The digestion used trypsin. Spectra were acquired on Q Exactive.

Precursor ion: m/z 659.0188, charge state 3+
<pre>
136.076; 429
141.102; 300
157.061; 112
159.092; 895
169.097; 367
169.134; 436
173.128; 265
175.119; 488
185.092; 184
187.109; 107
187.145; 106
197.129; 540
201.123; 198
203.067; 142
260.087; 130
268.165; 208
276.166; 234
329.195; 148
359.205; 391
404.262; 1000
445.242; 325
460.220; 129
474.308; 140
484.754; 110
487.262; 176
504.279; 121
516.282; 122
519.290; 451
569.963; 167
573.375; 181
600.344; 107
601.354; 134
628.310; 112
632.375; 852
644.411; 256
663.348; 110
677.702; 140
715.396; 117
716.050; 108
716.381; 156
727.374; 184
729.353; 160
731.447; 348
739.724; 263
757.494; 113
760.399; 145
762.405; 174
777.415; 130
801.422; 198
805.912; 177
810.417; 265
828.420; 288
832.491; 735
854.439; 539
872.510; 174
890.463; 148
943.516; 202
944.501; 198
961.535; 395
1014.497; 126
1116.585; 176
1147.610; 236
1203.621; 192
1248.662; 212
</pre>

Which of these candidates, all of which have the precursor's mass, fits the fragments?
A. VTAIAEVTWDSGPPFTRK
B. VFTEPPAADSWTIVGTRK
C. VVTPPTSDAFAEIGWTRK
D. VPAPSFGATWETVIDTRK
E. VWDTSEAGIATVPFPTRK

Best fit: D

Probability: 0.90
Peaks accounted for:
int PA-CO: 141.102
imm(W): 159.092
int PA: 169.097
a2: 169.134
int TV-CO: 173.128
int PS: 185.092
b2: 197.129
int TV: 201.123
b3: 268.165
y3: 404.262
int PSFGA: 460.220
y4: 519.290
y15+++: 569.963
y5: 632.375
b8: 727.374
y6: 731.447
y13++: 762.405
y14++: 805.912
b9-H2O: 810.417
b9: 828.420
y7: 832.491
y15++: 854.439
y8-H2O: 943.516
y8-NH3: 944.501
y8: 961.535
b10: 1014.497
y9: 1147.610
y10: 1248.662
Probably co-isolated: SDGLFQHMLAASNLQPSR (3+), giving y1 175.119, b2 203.067, b3 260.087, y3 359.205, y4 487.262, y5 600.344, y7 801.422